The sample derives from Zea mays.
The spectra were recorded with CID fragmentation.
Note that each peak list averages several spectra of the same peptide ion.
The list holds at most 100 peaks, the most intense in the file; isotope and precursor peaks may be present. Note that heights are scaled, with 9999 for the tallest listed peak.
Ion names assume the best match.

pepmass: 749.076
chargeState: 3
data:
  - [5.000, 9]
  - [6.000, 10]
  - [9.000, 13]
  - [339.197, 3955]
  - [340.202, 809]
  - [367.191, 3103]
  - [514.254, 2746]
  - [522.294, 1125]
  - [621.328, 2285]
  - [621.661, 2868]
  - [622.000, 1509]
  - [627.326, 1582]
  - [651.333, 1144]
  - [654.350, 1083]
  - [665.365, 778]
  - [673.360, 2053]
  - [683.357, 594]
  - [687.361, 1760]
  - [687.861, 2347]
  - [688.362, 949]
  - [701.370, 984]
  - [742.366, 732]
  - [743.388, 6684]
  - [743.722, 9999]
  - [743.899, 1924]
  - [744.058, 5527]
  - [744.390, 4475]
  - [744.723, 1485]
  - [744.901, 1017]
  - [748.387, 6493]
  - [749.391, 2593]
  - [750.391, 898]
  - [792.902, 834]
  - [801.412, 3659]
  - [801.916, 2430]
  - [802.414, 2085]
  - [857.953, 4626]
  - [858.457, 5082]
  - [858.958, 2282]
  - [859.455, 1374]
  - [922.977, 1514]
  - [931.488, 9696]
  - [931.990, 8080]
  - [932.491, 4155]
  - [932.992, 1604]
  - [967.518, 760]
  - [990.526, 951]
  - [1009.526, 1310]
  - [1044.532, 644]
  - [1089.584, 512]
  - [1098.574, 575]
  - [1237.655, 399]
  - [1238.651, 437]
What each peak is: b4-NH3 = 367.191, b5-NH3 = 514.254, y4 = 522.294, y5 = 651.333, y16^3+ = 654.350, y17^3+ = 673.360, y11^2+ = 687.361, y11^2+ 13C = 687.861, y11^2+ 13C2 = 688.362, b7-NH3 = 742.366, p-NH3^3+ = 743.388, p-NH3^3+ 13C = 743.722, y12^2+ = 743.899, p-NH3^3+ 13C2 = 744.058, p-NH3^3+ 13C3 = 744.390, y13-NH3^2+ = 792.902, y13^2+ = 801.412, y13^2+ 13C = 801.916, y13^2+ 13C2 = 802.414, y14^2+ = 857.953, y14^2+ 13C = 858.457, y14^2+ 13C2 = 858.958, y14^2+ 13C3 = 859.455, y15-NH3^2+ = 922.977, y15^2+ = 931.488, y15^2+ 13C = 931.990, y15^2+ 13C2 = 932.491, y15^2+ 13C3 = 932.992, y8 = 990.526, b9 = 1009.526, y9 = 1089.584, b11-H2O = 1237.655, b11-NH3 = 1238.651
Sequence: QVGVFLDLHFVNKPEVFTR [almost certain]
Molecular formula: C106H161N27O27; Theoretical neutral mass: 2244.2055 Da; Bonds covered: 12 of 18